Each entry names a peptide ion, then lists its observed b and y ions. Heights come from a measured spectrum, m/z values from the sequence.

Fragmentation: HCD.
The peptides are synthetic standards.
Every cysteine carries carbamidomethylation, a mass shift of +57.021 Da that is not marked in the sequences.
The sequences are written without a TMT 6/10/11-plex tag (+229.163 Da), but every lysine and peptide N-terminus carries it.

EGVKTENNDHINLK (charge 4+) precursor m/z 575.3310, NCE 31
[358.747,1] = y4(2+)
[376.276,14] = y1
[427.276,7] = y5(2+)
[436.784,4] = b4(2+)
[487.308,2] = b5(2+)
[489.360,13] = y2
[528.279,37] = b10(3+)
[551.829,7] = b6(2+)
[565.974,13] = b11(3+)
[595.340,1] = y11(3+)
[598.833,1] = y8(2+)
[603.403,71] = y3
[603.988,16] = b12(3+)
[608.851,6] = b7(2+)
[641.683,4] = b13(3+)
[647.370,1] = y13(3+)
[665.872,7] = b8(2+)
[716.487,21] = y4
[723.385,100] = b9(2+)
[791.915,23] = b10(2+)
[853.546,1] = y5

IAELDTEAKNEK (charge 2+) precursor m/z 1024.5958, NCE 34
[343.254,94] = b1
[376.276,53] = y1
[414.291,51] = b2
[505.318,24] = y2
[543.334,78] = b3
[588.853,5] = y6(2+)
[619.361,30] = y3
[639.377,97] = y7(2+)
[656.418,34] = b4
[696.890,9] = y8(2+)
[715.419,16] = b9(2+)
[753.432,23] = y9(2+)
[771.445,100] = b5
[772.440,30] = b10(2+)
[817.954,9] = y10(2+)
[836.962,23] = b11(2+)
[853.472,25] = y11(2+)
[872.493,17] = b6
[976.619,26] = y4
[1001.535,33] = b7
[1047.656,39] = y5
[1072.572,14] = b8
[1176.699,12] = y6
[1277.747,47] = y7
[1392.773,19] = y8
[1429.830,7] = b9
[1505.858,11] = y9
[1543.873,4] = b10
[1634.900,6] = y10
[1705.937,11] = y11

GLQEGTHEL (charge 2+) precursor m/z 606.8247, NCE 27
[261.145,2] = y2
[398.203,15] = y3
[400.276,2] = b2
[476.756,48] = b7(2+)
[499.251,2] = y4
[528.334,2] = b3
[541.277,100] = b8(2+)
[556.273,5] = y5
[657.377,9] = b4
[685.315,1] = y6
[714.398,5] = b5
[815.446,24] = b6
[952.505,4] = b7

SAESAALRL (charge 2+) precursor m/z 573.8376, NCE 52
[132.102,3] = y1
[272.184,6] = y5(2+)
[288.203,23] = y2
[317.202,41] = b1
[388.239,37] = b2
[401.287,2] = y3
[472.324,2] = y4
[517.282,84] = b3
[543.361,2] = y5
[604.314,100] = b4
[630.393,7] = y6
[675.351,64] = b5
[746.388,19] = b6
[830.473,2] = y8

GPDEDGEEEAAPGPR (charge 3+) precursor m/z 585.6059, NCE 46
[175.119,21] = y1
[213.627,17] = y4(2+)
[272.172,10] = y2
[287.192,31] = b1
[329.193,16] = y3
[384.244,2] = b2
[426.246,88] = y4
[497.283,29] = y5
[499.271,100] = b3
[568.320,44] = y6
[628.314,30] = b4
[697.363,23] = y7
[743.341,57] = b5
[800.362,38] = b6
[826.405,13] = y8
[929.405,28] = b7
[1012.469,4] = y10
[1058.448,9] = b8

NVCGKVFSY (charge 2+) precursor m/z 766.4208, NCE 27
[269.113,2] = y2
[344.213,30] = b1
[443.282,24] = b2
[509.299,28] = b5(2+)
[558.834,72] = b6(2+)
[603.312,13] = b3
[632.368,100] = b7(2+)
[660.334,4] = b4
[675.884,84] = b8(2+)
[872.508,5] = y5
[929.529,18] = y6
[1017.592,3] = b5
[1089.560,38] = y7
[1116.660,4] = b6
[1188.628,24] = y8

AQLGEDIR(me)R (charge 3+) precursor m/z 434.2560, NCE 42
[173.121,3] = y2(2+)
[175.119,68] = y1
[229.664,100] = y3(2+)
[287.177,8] = y4(2+)
[301.207,52] = b1
[345.236,2] = y2
[351.698,1] = y5(2+)
[380.209,3] = y6(2+)
[429.266,77] = b2
[436.751,4] = y7(2+)
[458.320,5] = y3
[500.780,2] = y8(2+)
[542.350,8] = b3
[599.371,10] = b4
[728.414,6] = b5
[759.411,1] = y6
[843.441,11] = b6

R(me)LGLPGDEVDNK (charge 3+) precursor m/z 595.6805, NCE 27
[200.647,2] = b1(2+)
[245.663,1] = y2(2+)
[285.700,1] = b3(2+)
[303.176,3] = y3(2+)
[342.242,8] = b4(2+)
[352.711,6] = y4(2+)
[376.276,12] = y1
[390.768,3] = b5(2+)
[419.279,3] = b6(2+)
[476.793,100] = b7(2+)
[490.319,40] = y2
[541.314,42] = b8(2+)
[551.783,18] = y8(2+)
[590.848,37] = b9(2+)
[605.346,52] = y3
[648.361,33] = b10(2+)
[683.477,7] = b4
[704.414,10] = y4
[833.457,18] = y5
[837.551,1] = b6
[952.578,2] = b7
[1005.505,1] = y7
[1081.620,2] = b8
[1102.558,1] = y8